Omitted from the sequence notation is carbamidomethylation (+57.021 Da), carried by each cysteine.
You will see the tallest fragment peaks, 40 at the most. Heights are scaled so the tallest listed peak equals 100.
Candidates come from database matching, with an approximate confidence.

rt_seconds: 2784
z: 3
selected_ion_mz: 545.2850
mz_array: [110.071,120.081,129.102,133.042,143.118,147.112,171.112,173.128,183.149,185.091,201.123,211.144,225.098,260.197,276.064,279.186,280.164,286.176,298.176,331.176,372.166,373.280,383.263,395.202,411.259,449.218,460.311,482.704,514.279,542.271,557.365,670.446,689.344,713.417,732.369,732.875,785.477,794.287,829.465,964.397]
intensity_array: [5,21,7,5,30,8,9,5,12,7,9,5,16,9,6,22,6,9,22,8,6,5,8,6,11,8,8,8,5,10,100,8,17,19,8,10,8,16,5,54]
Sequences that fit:
* AVSHFFCDIPSLLK - confident
Molecular formula: C76H116N18O20S | Calculated monoisotopic mass: 1632.8334 Da | Precursor error: -0.1 ppm | Explained intensity: 87% | Backbone bonds with an ion: 11 of 13 | Peptide ends: one end was not made by the enzyme
Explained peaks: y1 (147.11), y2 (260.20), y3 (373.28), y4 (460.31), y5 (557.37), y5(2+) (279.19), y6 (670.45), y7 (785.48), y12(2+) (732.37), b2 (171.11), b4 (395.20), b5 (542.27), b6 (689.34), b8 (964.40), b8(2+) (482.70), y1-H2O (129.10), a2 (143.12), a5 (514.28), internal-SL-CO (173.13), internal-IP-CO (183.15), internal-PS (185.09), internal-SL (201.12), internal-IP (211.14), internal-SH (225.10), internal-CD (276.06), internal-IPS-H2O (280.16), internal-IPS (298.18), internal-SHF (372.17), internal-IPSL (411.26), imm. H (110.07), imm. F (120.08), imm. C(cam) (133.04), y12(2+) isotope (732.88)

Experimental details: The sample: run type: standard; material: synthetic tryptic peptide pool. Instrument = Orbitrap Fusion ETD; fragmentation = HCD. Origin: chemical peptide synthesis.